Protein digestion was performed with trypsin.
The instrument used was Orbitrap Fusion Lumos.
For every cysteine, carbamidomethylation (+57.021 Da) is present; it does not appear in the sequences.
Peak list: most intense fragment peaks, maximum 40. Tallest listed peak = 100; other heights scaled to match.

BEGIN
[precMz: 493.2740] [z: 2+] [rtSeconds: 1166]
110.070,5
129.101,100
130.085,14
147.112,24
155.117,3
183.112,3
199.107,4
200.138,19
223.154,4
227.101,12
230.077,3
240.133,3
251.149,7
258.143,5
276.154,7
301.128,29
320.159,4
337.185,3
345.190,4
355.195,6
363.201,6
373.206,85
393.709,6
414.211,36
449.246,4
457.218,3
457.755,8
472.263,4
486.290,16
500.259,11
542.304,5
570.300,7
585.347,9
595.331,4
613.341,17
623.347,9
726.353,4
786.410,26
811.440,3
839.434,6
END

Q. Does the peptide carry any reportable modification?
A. No, none.

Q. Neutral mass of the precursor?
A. 984.533 Da, calculated as (m/z − 1.00728) × 2.

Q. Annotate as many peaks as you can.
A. y1+ +K 147.112, y2+ +E 276.154, y3+ +P 373.206, y4+ +I 486.290, y5+ +H 623.347, y6+ +Y 786.410, y6++ 393.709, y7++ +K 457.755, b2+ +AK 200.138, b3+ +Y 363.201, b4+ +H 500.259, b5+ +I 613.341, b7+ +PE 839.434, y1-H2O+ 129.101, y1-NH3+ 130.085, y2-H2O+ 258.143, y3-H2O+ 355.195, y7-NH3++ 449.246, b2-NH3+ 183.112, b3-H2O+ 345.190, b5-H2O+ 595.331, a4+ 472.263, a5+ 585.347, a7+ 811.440, PE-CO internal 199.107, HI-CO internal 223.154, PE internal 227.101, HI internal 251.149, YH internal 301.128, YHI internal 414.211, KYHI internal 542.304, Imm-H 110.070

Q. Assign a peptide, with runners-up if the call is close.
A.
#1 AKYHIPEK (confidence 0.99)

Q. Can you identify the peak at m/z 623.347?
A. It is y5+ at m/z 623.347: the last 5 residues (HIPEK), charge 1+.

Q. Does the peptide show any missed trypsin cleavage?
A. Cleavage was missed after K2, for a total of 1.

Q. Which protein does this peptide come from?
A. Hypothetical lipoprotein (Fjoh_0711, A5FM19), residues 179 to 186.